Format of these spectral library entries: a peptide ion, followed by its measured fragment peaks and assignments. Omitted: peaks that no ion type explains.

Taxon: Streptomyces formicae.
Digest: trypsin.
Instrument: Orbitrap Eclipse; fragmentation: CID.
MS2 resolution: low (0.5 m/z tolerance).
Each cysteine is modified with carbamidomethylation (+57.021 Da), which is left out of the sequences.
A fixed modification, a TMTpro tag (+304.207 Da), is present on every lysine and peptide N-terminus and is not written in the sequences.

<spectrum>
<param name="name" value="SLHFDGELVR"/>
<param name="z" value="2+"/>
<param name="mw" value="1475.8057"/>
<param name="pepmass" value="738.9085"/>
<productMz>387.25 392.23 505.39 545.78 573.33 574.19 602.37 642.41 688.40 729.88 835.40 904.49 972.52 1085.56 1090.62 1203.62 1302.69</productMz>
<y>10 7 7 10 100 6 23 10 6 20 12 84 9 13 10 6 15</y>
<ion>"y3" "b1" "b2" "b7++" "y5" "y5 iso1" "b8++" "b3" "y6" "prec-H2O++" "y7" "b5" "y8" "y9" "b7" "b8" "b9"</ion>
</spectrum>
Match confidence: confident

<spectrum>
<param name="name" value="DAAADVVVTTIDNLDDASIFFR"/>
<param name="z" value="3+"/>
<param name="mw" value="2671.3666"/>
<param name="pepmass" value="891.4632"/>
<productMz>322.17 469.28 582.36 669.41 748.37 847.48 852.32 855.43 946.52 970.48 1045.60 1046.49 1146.62 1176.59 1312.59</productMz>
<y>14 100 29 28 10 17 60 10 27 18 35 48 13 21 17</y>
<ion>"y2" "y3" "y4" "y5" "b5" "b6" "b14++" "y7" "b7" "y8" "b8" "b18++" "b9" "b20++" "y11"</ion>
</spectrum>
Match confidence: confident

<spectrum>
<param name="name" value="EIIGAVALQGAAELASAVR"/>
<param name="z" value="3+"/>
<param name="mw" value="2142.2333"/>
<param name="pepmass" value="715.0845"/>
<productMz>274.15 345.23 432.25 433.24 503.29 504.23 536.83 616.40 617.41 628.86 660.43 664.39 699.87 745.43 746.26 764.44 788.50 816.44 817.40 821.43 856.96 887.51 900.00 944.46 958.53 985.55 1071.65 1072.56</productMz>
<y>6 15 63 19 21 8 17 13 5 16 3 19 13 13 4 16 6 11 7 49 100 14 9 19 6 53 4 9</y>
<ion>"y2" "y3" "y4" "y4 iso1" "y5" "y5 iso1" "y11++" "y6" "y6 iso1" "y13++ or b10++" "b3" "b11++" "b12++" "y7" "y7 iso1" "b13++" "b5" "y8" "y8 iso1" "b14++" "b15++" "y9 or b6" "b16++" "y10" "b7" "b18++" "b8" "y11"</ion>
</spectrum>
Match confidence: confident

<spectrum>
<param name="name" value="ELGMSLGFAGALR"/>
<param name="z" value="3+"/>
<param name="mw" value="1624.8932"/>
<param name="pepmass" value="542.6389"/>
<productMz>175.06 288.30 359.19 402.66 416.22 417.22 446.21 459.22 468.22 487.25 487.90 496.77 570.31 604.33 605.79 634.37 670.32 691.43 692.37 726.27 735.35 804.44 822.44 992.51</productMz>
<y>7 9 11 22 90 16 15 96 27 32 8 65 50 8 97 38 17 100 34 16 25 15 15 9</y>
<ion>"y1" "y2" "y3" "y8++" "y4" "y4 iso1" "y9++" "b6-H2O++" "b6++" "y5" "b7-H2O++" "b7++" "b8++" "b3" "b9++" "y6 or b10++" "b11++" "y7" "y7 iso1" "b12++" "b4" "y8" "b5" "b7"</ion>
</spectrum>
Match confidence: confident